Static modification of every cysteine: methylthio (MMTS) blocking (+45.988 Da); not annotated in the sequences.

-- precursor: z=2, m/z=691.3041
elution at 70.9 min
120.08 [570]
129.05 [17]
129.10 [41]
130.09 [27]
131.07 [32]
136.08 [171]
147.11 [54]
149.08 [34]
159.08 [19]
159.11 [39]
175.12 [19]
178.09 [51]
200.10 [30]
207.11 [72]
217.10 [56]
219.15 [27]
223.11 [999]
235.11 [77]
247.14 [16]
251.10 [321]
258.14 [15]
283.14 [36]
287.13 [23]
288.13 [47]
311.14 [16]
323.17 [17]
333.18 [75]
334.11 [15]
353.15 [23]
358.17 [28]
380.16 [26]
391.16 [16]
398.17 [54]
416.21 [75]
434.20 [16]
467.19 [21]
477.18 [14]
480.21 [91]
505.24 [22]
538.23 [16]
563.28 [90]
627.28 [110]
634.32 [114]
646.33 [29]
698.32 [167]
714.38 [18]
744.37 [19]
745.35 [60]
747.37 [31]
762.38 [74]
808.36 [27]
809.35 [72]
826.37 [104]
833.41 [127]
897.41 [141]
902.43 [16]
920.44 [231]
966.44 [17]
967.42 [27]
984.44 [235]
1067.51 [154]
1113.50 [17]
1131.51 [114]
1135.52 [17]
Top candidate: SYFSAQAFM[Oxidation]GEK, 0.99
Mods: oxidation on M9
Chemical formula: C62H88N14O20S
Monoisotopic mass: 1380.6020 Da
Precursor mass error: -6.0 ppm
Bond coverage: 9 of 11
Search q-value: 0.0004
Neutral mass: 1380.594 Da
Assignments: 120.08 = Imm-F; 129.10 = y1-H2O; 130.09 = y1-NH3; 136.08 = Imm-Y; 147.11 = y1; 159.08 = internal-SA; 200.10 = internal-AQ; 207.11 = internal-FS-CO; 217.10 = internal-FS-H2O; 223.11 = a2; 235.11 = internal-FS; 251.10 = b2; 258.14 = y2-H2O; 283.14 = internal-YF-CO; 287.13 = internal-SAQ; 311.14 = internal-YF; 333.18 = y3; 334.11 = internal-M[Oxidation]GE; 358.17 = internal-SAQA; 380.16 = b3-H2O; 398.17 = b3; 416.21 = y4-CH4SO; 434.20 = internal-FSAQ; 467.19 = b4-H2O; 480.21 = y4; 538.23 = b5-H2O; 563.28 = y5-CH4SO; 627.28 = y5; 634.32 = y6-CH4SO; 698.32 = y6; 762.38 = y7-CH4SO; 808.36 = y7-H2O; 809.35 = y7-NH3; 826.37 = y7; 833.41 = y8-CH4SO; 897.41 = y8; 920.44 = y9-CH4SO; 966.44 = y9-H2O; 967.42 = y9-NH3; 984.44 = y9; 1067.51 = y10-CH4SO; 1113.50 = y10-H2O; 1131.51 = y10

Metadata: Organism: Marchantia polymorpha. Proteins were proteolysed with trypsin. Which instrument and fragmentation? Orbitrap Exploris 480 and HCD.